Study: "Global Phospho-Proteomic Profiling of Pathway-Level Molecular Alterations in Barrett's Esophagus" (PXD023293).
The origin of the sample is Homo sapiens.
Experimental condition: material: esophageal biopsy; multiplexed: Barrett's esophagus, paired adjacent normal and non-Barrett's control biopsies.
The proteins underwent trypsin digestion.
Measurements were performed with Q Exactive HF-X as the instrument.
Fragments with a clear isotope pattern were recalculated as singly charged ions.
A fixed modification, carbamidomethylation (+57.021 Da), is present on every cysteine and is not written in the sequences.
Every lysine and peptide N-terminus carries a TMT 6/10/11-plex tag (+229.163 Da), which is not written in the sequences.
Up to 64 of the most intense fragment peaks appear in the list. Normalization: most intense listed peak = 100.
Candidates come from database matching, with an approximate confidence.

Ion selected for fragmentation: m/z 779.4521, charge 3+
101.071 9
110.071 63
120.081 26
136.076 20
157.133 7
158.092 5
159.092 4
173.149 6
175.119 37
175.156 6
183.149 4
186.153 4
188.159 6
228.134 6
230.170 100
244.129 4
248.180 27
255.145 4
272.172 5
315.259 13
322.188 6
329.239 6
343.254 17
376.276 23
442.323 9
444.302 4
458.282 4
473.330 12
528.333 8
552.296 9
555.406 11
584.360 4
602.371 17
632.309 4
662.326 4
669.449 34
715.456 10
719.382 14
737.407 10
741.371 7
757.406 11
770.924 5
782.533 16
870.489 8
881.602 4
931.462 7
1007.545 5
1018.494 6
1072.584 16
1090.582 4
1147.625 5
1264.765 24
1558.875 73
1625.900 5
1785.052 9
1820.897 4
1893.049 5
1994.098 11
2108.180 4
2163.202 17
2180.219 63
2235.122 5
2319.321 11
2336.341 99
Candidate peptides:
1. LTGTIQNDILKEFMVR (prob. 90%)
Theoretical neutral mass: 2335.3339 Da
Precursor mass error: +0.2 ppm
From protein: Methylmalonyl-CoA mutase, mitochondrial (MMUT, P22033)
Position in protein: 213-228
Neutral mass: 2335.334 Da
Peak annotations:
cleaved tag	230.17
p	2336.34
y1	175.12
immonium F	120.08
y8	1264.77
b1	343.25
b4	602.37
b8	1072.58
a1	315.26
a3	473.33
y15	1994.10
b5	715.46
y4	552.30
immonium Q	101.07
b12	1785.05
y1-NH3	158.09
y14	1893.05
b4-H2O	584.36
b2	444.30